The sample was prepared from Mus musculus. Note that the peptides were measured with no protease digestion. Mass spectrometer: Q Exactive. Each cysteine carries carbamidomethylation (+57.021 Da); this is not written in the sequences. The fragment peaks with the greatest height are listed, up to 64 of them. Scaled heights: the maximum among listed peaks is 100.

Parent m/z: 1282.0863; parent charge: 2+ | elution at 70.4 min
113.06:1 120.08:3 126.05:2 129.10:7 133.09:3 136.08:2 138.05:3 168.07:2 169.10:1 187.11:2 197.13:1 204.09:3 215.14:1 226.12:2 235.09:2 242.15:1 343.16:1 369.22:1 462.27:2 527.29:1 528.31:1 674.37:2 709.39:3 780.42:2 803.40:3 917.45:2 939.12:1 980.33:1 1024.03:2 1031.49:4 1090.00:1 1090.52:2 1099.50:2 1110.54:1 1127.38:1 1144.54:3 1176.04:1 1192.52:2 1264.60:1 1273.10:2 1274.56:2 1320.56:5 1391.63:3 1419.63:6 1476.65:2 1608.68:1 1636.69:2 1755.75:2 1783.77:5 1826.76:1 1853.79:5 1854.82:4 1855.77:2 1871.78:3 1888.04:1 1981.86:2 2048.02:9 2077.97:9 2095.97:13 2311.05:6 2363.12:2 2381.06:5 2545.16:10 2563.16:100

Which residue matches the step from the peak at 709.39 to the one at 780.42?
Difference 71.03, in line with alanine (A) (residue mass 71.04).

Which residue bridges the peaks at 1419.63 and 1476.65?
Taking the difference yields 57.02, in agreement with glycine (G), residue mass 57.02.

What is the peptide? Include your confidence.
[Acetyl]-AVRASFENNCEVGCFAKLTNAY (very high)

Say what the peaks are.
[(709.39, "y6"), (780.42, "y7"), (1144.54, "y10"), (1176.04, "y20 2+"), (369.22, "b3"), (527.29, "b5"), (674.37, "b6"), (803.40, "b7"), (917.45, "b8"), (1031.49, "b9"), (1320.56, "b11"), (1419.63, "b12"), (1476.65, "b13"), (1636.69, "b14"), (1783.77, "b15"), (1854.82, "b16"), (2095.97, "b18"), (2311.05, "b20"), (1871.78, "y16-H2O"), (2077.97, "b18-H2O"), (1090.00, "b19-H2O 2+"), (1090.52, "b19-NH3 2+"), (1755.75, "a15"), (1273.10, "prec-H2O 2+"), (2563.16, "prec"), (120.08, "imm. F"), (136.08, "imm. Y")]

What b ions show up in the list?
b3, b5, b6, b7, b8, b9, b11, b12, b13, b14, b15, b16, b18 and b20.

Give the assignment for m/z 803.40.
The annotation at m/z 803.40 is b7, which stands for the first 7 residues (AVRASFE), charge 1+.